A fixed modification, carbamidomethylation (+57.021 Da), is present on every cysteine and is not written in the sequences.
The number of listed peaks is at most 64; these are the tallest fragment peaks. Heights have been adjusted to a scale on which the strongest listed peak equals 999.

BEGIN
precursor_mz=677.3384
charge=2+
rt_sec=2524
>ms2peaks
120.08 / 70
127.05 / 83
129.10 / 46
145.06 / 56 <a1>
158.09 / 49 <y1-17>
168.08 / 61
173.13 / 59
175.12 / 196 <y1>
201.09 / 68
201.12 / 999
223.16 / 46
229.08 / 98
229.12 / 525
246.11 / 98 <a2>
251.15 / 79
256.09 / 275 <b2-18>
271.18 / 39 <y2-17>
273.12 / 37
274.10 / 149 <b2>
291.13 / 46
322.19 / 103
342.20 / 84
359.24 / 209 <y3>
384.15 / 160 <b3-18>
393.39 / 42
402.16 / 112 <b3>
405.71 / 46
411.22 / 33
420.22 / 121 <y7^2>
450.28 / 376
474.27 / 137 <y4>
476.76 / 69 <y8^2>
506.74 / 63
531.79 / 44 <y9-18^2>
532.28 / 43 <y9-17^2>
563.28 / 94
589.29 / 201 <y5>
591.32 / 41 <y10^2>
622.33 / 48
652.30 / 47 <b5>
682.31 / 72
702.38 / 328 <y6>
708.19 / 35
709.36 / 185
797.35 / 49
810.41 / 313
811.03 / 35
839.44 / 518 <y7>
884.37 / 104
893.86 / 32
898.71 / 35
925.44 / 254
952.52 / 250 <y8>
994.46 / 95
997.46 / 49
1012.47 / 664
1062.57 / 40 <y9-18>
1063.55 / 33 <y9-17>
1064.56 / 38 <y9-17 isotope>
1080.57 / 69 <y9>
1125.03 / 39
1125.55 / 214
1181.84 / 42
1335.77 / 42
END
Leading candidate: (+43.01)-ETQLHLDDALR (99%)
Chemical formula: C56H92N18O21
Precursor mass error: -4.6 ppm
Share of listed intensity explained: 38%
Precursor neutral mass: 1352.662 Da
Order not shown by the fragments: A9-L10

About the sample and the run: Material from Homo sapiens was analysed. Proteolysis: trypsin. Tandem mass spectra were obtained by HCD.